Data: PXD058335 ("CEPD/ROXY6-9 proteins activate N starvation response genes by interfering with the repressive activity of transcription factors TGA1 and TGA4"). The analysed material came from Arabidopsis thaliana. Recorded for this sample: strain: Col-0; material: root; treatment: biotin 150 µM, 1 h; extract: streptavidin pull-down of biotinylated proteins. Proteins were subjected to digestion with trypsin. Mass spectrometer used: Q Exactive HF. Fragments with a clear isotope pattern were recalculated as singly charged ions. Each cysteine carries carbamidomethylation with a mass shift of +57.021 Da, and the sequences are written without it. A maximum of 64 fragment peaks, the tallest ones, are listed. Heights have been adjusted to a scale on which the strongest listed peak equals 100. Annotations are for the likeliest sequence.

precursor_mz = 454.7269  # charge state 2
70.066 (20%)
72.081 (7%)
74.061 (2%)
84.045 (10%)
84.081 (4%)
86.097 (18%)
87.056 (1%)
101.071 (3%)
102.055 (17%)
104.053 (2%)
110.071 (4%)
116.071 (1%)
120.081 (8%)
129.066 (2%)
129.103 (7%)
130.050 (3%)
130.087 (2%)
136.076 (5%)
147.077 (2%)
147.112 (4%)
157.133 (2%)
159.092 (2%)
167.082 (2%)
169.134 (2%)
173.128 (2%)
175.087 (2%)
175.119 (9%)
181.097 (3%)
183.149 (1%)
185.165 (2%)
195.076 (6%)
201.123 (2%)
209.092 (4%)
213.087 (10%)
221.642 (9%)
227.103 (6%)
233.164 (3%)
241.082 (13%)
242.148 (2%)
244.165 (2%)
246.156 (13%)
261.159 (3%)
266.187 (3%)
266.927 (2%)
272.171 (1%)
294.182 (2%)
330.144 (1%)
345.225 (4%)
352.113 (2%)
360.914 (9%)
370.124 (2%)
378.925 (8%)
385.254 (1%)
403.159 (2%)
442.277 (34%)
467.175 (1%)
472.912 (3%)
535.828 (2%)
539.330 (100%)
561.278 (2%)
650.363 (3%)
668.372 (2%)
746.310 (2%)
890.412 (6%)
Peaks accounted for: immonium P at 70.066 | immonium V at 72.081 | a1 at 84.045 | immonium Q at 101.071 | immonium E at 102.055 | y1 at 175.119 | int EP-H2O at 209.092 | a2 at 213.087 | y4++ at 221.642 | int EP at 227.103 | b2 at 241.082 | y2 at 246.156 | int PPV at 294.182 | y3 at 345.225 | b3-H2O at 352.113 | b3 at 370.124 | y4 at 442.277 | b4 at 467.175 | y5 at 539.330 | y6-H2O at 650.363 | y6 at 668.372
Ranking: {"[Gln->pyro-Glu]-QEEPPVAR": "99%"}
Modifications: cyclisation to pyroglutamate on the N-terminus
Chemical formula: C39H61N11O14
Calculated mass: 907.4399 Da
Explained intensity: 66%
Neutral mass: 907.439 Da